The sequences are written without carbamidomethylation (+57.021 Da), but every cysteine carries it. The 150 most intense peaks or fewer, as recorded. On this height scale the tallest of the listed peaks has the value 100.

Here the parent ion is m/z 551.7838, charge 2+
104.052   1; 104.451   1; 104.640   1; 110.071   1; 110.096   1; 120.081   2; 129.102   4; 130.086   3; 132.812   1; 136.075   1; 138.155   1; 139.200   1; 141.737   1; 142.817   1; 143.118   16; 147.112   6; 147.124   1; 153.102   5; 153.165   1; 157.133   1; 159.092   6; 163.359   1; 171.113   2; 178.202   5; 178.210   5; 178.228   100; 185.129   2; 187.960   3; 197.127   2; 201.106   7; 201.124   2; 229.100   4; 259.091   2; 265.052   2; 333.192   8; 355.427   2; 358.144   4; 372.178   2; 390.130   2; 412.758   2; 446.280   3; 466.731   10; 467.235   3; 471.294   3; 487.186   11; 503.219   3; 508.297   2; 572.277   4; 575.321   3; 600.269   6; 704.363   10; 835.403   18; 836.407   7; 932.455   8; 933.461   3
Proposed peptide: GIPMEELWK [almost certain, 99%]
Mods: none
Formula: C51H79N11O14S
Measured neutral mass: 1101.553 Da
Interpreted peaks: M immonium = 104.05, y1-18 = 129.10, y1-17 = 130.09, a2 = 143.12, y1 = 147.11, b2-18 = 153.10, W immonium = 159.09, b2 = 171.11, y2 = 333.19, internal-PME = 358.14, internal-EEL = 372.18, internal-MEE = 390.13, y3 = 446.28, y7(2+) = 466.73, y7(2+)+i = 467.24, internal-PMEE = 487.19, internal-MEEL = 503.22, y4 = 575.32, internal-PMEEL = 600.27, y5 = 704.36, y6 = 835.40, y6+i = 836.41, y7 = 932.46, y7+i = 933.46

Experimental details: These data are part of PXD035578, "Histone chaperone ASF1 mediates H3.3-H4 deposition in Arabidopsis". This one is from Arabidopsis thaliana. Experimental condition: strain: Col-0; method: IP-MS, 140 min gradient, Orbitrap. The digesting enzyme was trypsin. Fragmentation by HCD.